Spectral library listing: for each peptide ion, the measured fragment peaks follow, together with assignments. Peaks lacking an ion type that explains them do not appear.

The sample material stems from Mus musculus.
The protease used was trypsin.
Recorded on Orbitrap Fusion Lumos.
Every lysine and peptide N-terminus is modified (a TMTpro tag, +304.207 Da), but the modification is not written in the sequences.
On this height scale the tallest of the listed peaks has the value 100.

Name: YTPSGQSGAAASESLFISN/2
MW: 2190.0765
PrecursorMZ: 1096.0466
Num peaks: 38
120.081 14 imm. F
173.128 6 internal-SL-CO
199.071 8 internal-SE-H2O
201.123 18 internal-SL
203.066 5 y2-NH3
216.098 5 internal-QS
217.081 5 internal-SE
220.093 26 y2
233.165 23 internal-LF-CO
261.160 11 internal-LF
286.104 12 internal-SES-H2O
287.136 4 internal-SGAA
304.114 10 internal-SES
305.214 6 tag ion
333.177 5 y3
348.192 18 internal-SLF
370.172 10 internal-PSGQ
440.282 8 a1
468.278 43 b1
541.327 6 a2
569.325 100 b2
725.417 6 a4
753.411 23 b4
810.432 13 b5
938.489 58 b6
1007.509 8 b7-H2O
1025.521 26 b7
1064.533 55 b8-H2O
1082.542 29 b8
1125.586 10 a9
1135.570 8 b9-H2O
1153.581 80 b9
1196.630 6 a10
1206.607 14 b10-H2O
1224.617 64 b10
1278.625 6 b11-NH3
1295.654 34 b11
1581.742 10 b14-NH3
P(correct): 0.99